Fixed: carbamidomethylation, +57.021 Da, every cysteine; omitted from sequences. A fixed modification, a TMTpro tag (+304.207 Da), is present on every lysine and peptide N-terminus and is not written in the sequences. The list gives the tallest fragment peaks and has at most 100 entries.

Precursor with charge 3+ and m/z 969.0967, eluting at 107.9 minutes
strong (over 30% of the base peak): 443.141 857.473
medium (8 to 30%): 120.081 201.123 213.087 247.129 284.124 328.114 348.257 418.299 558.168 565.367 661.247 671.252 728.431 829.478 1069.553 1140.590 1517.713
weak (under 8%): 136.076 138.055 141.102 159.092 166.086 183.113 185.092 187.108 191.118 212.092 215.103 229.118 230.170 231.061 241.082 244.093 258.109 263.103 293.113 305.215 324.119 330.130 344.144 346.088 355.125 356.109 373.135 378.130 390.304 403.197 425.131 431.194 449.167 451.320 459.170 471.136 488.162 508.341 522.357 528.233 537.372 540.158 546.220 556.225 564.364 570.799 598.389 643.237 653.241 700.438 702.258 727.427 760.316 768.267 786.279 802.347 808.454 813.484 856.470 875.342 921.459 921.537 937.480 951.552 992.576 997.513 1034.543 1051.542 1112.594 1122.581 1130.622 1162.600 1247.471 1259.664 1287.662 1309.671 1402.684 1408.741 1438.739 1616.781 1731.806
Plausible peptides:
1. IFYEPDAFDDVDQEDPDDDLDI 99%
Chemical formula: C122[13C]7H182N24[15N]2O50 | Matched intensity: 77% | Backbone bonds with an ion: 13 of 21 | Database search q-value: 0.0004 | Measured neutral mass: 2904.268 Da
Fragment matches:
- 247.129: y2
- 802.347: y7
- 418.299: b1
- 565.367: b2
- 728.431: b3
- 857.473: b4
- 1069.553: b6
- 1140.590: b7
- 1287.662: b8
- 1402.684: b9
- 1517.713: b10
- 1616.781: b11
- 1731.806: b12
- 229.118: y2-H2O
- 1051.542: b6-H2O
- 1122.581: b7-H2O
- 390.304: a1
- 537.372: a2
- 700.438: a3
- 829.478: a4
- 1112.594: a7
- 1259.664: a8
- 185.092: int PD-CO
- 187.108: int DV-CO
- 213.087: int PD
- 215.103: int DV
- 231.061: int DD
- 244.093: int DQ
- 258.109: int QE
- 263.103: int FD
- 284.124: int PDA
- 293.113: int YE
- 328.114: int DPD
- 330.130: int DDV
- 344.144: int DDL
- 346.088: int DDD
- 355.125: int DQE-H2O
- 373.135: int DQE
- 378.130: int FDD
- 431.194: int PDAF
- 443.141: int DPDD
- 449.167: int DAFD
- 459.170: int DDDL
- 488.162: int DQED
- 546.220: int PDAFD
- 556.225: int PDDDL
- 661.247: int PDAFDD
- 671.252: int PDDDLD
- 120.081: immonium F
- 136.076: immonium Y
- 305.215: intact tag

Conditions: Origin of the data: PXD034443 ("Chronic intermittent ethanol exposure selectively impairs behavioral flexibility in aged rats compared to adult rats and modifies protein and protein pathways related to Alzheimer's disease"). Sample: Rattus norvegicus. Recorded for this sample: material: hippocampus; time: young adult (8 weeks old at start); tmt mix: ethanol gavage and water gavage rats; fraction: 9. The protease here was trypsin. Tandem mass spectra were obtained on Q Exactive HF.